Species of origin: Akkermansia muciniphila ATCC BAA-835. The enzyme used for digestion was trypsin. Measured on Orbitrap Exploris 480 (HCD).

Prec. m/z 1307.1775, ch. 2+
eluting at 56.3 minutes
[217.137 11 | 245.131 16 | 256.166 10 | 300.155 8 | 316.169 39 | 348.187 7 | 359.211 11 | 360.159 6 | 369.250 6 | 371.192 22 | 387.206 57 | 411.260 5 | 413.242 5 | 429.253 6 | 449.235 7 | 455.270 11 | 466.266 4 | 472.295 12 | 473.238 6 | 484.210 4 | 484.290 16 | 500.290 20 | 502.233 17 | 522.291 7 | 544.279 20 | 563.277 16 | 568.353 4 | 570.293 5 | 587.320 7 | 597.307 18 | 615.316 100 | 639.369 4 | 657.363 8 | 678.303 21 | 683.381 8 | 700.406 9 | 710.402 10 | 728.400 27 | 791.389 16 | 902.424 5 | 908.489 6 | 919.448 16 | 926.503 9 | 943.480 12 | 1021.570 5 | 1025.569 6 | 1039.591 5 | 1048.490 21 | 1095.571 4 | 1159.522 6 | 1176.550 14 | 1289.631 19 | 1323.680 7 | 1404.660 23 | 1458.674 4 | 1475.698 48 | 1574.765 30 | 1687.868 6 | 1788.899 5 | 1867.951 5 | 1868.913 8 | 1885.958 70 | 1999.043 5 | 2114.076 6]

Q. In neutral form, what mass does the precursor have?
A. From (m/z − 1.00728) × 2 we get 2612.340 Da.

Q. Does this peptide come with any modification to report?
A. The answer is no.

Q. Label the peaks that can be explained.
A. 217.137 = a2+, 245.131 = b2+, 256.166 = LAA internal, 300.155 = AID internal, 316.169 = b3+, 348.187 = y3+, 359.211 = a4+, 369.250 = LAAI internal, 371.192 = LQE internal, 387.206 = b4+, 411.260 = PTLV internal, 413.242 = AIDL internal, 449.235 = y4+, 472.295 = a5+, 500.290 = b5+, 563.277 = y5+, 587.320 = a6+, 597.307 = b6-H2O+, 615.316 = b6+, 678.303 = y6+, 700.406 = a7+, 728.400 = b7+, 791.389 = y7+, 902.424 = y8-NH3+, 908.489 = b9-H2O+, 919.448 = y8+, 926.503 = b9+, 943.480 = y17++, 1021.570 = b10-H2O+, 1039.591 = b10+, 1048.490 = y9+, 1159.522 = y10-NH3+, 1176.550 = y10+, 1289.631 = y11+, 1404.660 = y12+, 1458.674 = y13-NH3+, 1475.698 = y13+, 1574.765 = y14+, 1788.899 = y16+, 1867.951 = y17-H2O+, 1868.913 = y17-NH3+, 1885.958 = y17+, 1999.043 = y18+, 2114.076 = y19+

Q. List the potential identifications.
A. MLAAIDLPTLVADLQEQLDNTNSK (0.99)

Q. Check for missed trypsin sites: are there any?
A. No missed sites.